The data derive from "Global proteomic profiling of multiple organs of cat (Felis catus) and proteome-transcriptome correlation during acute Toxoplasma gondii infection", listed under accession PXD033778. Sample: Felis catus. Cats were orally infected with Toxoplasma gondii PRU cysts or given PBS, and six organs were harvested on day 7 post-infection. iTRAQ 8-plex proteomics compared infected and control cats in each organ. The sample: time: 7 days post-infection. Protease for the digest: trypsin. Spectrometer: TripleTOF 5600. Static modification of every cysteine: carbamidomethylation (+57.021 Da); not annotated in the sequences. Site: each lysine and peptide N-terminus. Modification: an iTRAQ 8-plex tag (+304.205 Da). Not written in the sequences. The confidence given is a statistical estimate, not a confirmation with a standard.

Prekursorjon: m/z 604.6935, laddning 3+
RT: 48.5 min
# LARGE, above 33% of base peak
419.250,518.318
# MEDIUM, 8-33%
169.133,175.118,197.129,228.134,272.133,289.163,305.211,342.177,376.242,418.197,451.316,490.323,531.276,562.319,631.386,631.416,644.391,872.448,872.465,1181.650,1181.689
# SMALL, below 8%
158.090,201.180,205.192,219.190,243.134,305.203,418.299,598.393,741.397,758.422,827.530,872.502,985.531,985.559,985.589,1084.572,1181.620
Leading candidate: NVLPVLNNLLENR
Posterior probability: 0.99
Chemical formula: C73[13C]7H138N23[15N]O23
Monoisotopic mass: 1811.0572 Da
Precursor mass error: +0.8 ppm
Bonds covered: 10 of 12
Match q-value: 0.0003
From protein: VWFA domain-containing protein (VWA8, A0ABI7Y807)
Taxon: Felis catus
Residues the ladder does not order: P4-V5, N8-L9
Annotated peaks:
175.118 → y1
289.163 → y2
418.197 → y3
531.276 → y4
758.422 → y6
872.465 → y7
985.531 → y8
1181.650 → y10
419.250 → b1
518.318 → b2
631.416 → b3
827.530 → b5
158.090 → y1-17
272.133 → y2-17
741.397 → y6-17
490.323 → a2
169.133 → int PV-28
197.129 → int PV
228.134 → int LN
243.134 → int LE
342.177 → int LNN
305.211 → intact tag